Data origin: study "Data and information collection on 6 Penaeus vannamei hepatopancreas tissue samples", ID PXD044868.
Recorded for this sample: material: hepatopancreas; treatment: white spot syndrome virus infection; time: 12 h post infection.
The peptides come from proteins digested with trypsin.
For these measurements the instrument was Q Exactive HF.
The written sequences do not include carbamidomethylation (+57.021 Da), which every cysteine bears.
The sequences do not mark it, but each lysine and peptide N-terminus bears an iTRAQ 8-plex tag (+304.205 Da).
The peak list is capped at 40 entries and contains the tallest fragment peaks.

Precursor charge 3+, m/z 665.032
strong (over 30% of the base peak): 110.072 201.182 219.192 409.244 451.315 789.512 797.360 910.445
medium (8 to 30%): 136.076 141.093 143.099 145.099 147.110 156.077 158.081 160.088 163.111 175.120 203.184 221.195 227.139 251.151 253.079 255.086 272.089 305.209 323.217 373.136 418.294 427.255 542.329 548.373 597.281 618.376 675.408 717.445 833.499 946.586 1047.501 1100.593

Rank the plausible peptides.
LGTVTGLHLAEVCYR
Assignment confidence: confident

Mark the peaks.
175.120 [y1]; 597.281 [y4]; 797.360 [y6]; 910.445 [y7]; 1047.501 [y8]; 418.294 [b1]; 833.499 [b6]; 946.586 [b7]; 542.329 [b8++]; 548.373 [a3]; 110.072 [immonium H]; 136.076 [immonium Y]

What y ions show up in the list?
y1, y4, y6, y7 and y8.

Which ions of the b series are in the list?
b1, b6, b7 and b8.

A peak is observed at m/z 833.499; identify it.
The peak at m/z 833.499 is b6: the first 6 residues (LGTVTG), charge 1+.

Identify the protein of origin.
Uncharacterized protein (C7M84_008716, A0A3R7SSC6), residues 129 to 143.